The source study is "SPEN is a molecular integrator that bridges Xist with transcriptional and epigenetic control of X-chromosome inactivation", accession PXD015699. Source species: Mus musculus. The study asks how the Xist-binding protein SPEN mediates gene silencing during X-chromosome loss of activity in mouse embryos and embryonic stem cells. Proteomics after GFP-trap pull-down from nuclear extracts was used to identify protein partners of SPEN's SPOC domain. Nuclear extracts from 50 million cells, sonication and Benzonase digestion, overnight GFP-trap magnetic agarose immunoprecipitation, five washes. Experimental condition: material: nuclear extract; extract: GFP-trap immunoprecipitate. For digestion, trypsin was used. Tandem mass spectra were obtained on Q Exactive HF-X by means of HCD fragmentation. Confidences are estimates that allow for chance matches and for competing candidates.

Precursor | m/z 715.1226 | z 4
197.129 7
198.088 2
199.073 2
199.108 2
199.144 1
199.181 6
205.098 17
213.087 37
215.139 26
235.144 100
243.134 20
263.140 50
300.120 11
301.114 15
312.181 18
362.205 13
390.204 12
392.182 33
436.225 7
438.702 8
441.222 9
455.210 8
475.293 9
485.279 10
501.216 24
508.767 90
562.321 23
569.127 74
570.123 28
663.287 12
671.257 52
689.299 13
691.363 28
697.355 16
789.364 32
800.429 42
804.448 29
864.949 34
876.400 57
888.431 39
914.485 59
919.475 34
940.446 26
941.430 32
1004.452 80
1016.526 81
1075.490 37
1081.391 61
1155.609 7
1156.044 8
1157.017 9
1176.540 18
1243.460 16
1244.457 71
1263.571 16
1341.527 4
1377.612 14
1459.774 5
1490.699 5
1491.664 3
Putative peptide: TSELEKEAPLGKGIDSSVPDIESLSQK
ID confidence: 0.90
Modifications: none; Precursor error: +0.3 ppm; Matched intensity: 22%; Cleavages seen: 8 of 26; Stretches of unproven order: T1-A8, P9-V18, S25-K27
Assigned peaks: 362.21 y(3), 475.29 y(4), 562.32 y(5), 691.36 y(6), 804.45 y(7), 919.48 y(8), 1016.53 y(9), 508.77 y(9)++, 888.43 b(8), 300.12 b(3)-H2O